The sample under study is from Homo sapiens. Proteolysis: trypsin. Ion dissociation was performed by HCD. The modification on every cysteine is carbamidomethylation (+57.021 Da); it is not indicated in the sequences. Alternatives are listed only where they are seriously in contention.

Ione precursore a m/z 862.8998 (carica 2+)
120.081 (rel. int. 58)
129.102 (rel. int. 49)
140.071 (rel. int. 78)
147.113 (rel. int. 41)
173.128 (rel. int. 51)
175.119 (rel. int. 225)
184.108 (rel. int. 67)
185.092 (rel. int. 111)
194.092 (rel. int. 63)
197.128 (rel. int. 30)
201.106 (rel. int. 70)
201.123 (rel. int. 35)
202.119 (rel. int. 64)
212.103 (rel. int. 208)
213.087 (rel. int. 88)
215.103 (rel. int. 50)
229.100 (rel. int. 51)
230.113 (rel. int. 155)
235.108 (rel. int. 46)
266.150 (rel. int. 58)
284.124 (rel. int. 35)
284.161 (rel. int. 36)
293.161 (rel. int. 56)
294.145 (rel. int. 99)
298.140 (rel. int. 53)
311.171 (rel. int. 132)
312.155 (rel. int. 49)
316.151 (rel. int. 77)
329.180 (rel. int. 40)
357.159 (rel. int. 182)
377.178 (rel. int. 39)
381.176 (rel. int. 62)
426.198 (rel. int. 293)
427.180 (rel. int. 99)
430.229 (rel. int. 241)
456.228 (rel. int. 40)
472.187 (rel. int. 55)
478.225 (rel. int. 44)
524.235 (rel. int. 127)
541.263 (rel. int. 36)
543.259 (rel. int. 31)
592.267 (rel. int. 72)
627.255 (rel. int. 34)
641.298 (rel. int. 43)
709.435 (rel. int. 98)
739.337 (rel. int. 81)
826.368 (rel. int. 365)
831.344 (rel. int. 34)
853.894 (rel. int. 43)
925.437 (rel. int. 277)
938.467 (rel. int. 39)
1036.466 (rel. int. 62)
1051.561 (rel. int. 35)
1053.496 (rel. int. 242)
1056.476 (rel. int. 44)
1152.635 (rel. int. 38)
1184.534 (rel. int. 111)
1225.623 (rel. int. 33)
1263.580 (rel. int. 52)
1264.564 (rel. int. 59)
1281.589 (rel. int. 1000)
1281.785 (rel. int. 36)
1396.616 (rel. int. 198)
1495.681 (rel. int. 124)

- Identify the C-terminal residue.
  Arginine [R].

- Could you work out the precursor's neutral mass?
  Mass (neutral) 1723.785 Da, computed as (m/z − 1.00728) × 2.

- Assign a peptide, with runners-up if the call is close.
  QTVDPMQVSFNTSDR
Match probability: 0.99
Other possibilities: none in contention

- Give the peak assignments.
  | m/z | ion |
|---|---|
| 120.081 | imm(F) |
| 173.128 | internal-TV-CO |
| 175.119 | y1 |
| 201.106 | internal-PM-CO |
| 201.123 | internal-TV |
| 202.119 | a2 |
| 212.103 | b2-H2O |
| 213.087 | b2-NH3 |
| 215.103 | internal-VD |
| 229.100 | internal-PM |
| 230.113 | b2 |
| 235.108 | internal-SF |
| 298.140 | internal-TVD-H2O |
| 311.171 | b3-H2O |
| 312.155 | b3-NH3 |
| 316.151 | internal-TVD |
| 329.180 | b3 |
| 357.159 | internal-PMQ |
| 377.178 | y3 |
| 426.198 | b4-H2O |
| 427.180 | b4-NH3 |
| 456.228 | internal-PMQV |
| 472.187 | internal-DPMQ |
| 478.225 | y4 |
| 524.235 | b5-NH3 |
| 541.263 | b5 |
| 543.259 | internal-PMQVS |
| 592.267 | y5 |
| 641.298 | y11^2 |
| 739.337 | y6 |
| 826.368 | y7 |
| 853.894 | precursor-H2O^2 |
| 925.437 | y8 |
| 1036.466 | y9-NH3 |
| 1053.496 | y9 |
| 1184.534 | y10 |
| 1263.580 | y11-H2O |
| 1264.564 | y11-NH3 |
| 1281.589 | y11 |
| 1396.616 | y12 |
| 1495.681 | y13 |

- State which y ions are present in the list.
  y1, y3, y4, y5, y6, y7, y8, y9, y10, y11, y12 and y13.

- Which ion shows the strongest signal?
  The signal at m/z 1281.589 is annotated y11: the last 11 residues (PMQVSFNTSDR), charge 1+.

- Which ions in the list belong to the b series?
  b2, b3 and b5.

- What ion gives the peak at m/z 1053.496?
  m/z: 1053.496 | Ion: y9 | Description: the last 9 residues (QVSFNTSDR), charge 1+